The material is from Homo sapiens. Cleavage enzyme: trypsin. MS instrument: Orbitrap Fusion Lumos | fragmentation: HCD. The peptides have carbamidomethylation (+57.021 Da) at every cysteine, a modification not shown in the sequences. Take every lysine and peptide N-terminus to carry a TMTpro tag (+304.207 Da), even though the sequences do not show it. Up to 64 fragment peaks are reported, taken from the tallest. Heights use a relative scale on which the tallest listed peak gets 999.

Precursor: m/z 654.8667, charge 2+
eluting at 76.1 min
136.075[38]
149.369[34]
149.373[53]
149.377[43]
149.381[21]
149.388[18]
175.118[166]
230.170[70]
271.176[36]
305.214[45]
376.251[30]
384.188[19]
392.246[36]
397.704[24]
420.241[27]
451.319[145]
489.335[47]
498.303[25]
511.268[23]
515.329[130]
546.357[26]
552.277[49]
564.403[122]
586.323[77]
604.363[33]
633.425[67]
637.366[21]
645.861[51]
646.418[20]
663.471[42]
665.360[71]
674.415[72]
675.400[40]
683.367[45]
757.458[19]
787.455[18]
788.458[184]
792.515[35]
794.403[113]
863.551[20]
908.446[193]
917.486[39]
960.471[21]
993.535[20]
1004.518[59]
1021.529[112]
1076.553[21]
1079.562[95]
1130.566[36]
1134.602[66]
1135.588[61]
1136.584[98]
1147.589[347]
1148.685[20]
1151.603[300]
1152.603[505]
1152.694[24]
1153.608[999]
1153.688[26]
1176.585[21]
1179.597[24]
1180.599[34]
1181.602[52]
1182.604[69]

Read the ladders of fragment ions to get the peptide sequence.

With m/z 654.8667 and charge 2+, the precursor has a neutral mass of 1307.719 Da.

Stepping through the y ions from the C-terminus, beginning from water plus a proton (19.018):
y1 175.118: +156.100 = R
y(n) 515.329: +340.211 = unidentified residues
y(n) 757.458: +242.129 = a mass that would fit E + L/I
y(n) 917.486: +160.028 = C(+57.02)
Mass difference, last y ion to MH+: 391.24 = S with the terminal +304.21

b ladder, read from the N-terminal end, beginning with a proton (1.007):
b1 392.246: +391.239 = S with the terminal +304.21
b2 552.277: +160.031 = C(+57.02)
b3 665.360: +113.083 = L/I
b4 794.403: +129.043 = E
b5 908.446: +114.043 = N
b6 1021.529: +113.083 = L/I
MH+ minus water minus the last b ion: 269.19 = a mass that would fit L/I + R

Given the precursor mass, the b ion at 1021.529 and the y ion at 175.118 break bonds that are 113.09 apart: L/I

The peptide that matches is SCIENILR, with a calculated mass of 1307.719 Da. The steps do not tell L from I, so the letters chosen there are not shown by the ladders.

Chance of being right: 99%
Explained peaks: 175.118 (y1), 515.329 (y4), 757.458 (y6), 917.486 (y7), 392.246 (b1), 552.277 (b2), 665.360 (b3), 794.403 (b4), 908.446 (b5), 1021.529 (b6), 271.176 (y2-NH3), 498.303 (y4-NH3), 637.366 (a3), 993.535 (a6), 645.861 (parent-H2O^2), 305.214 (cleaved tag)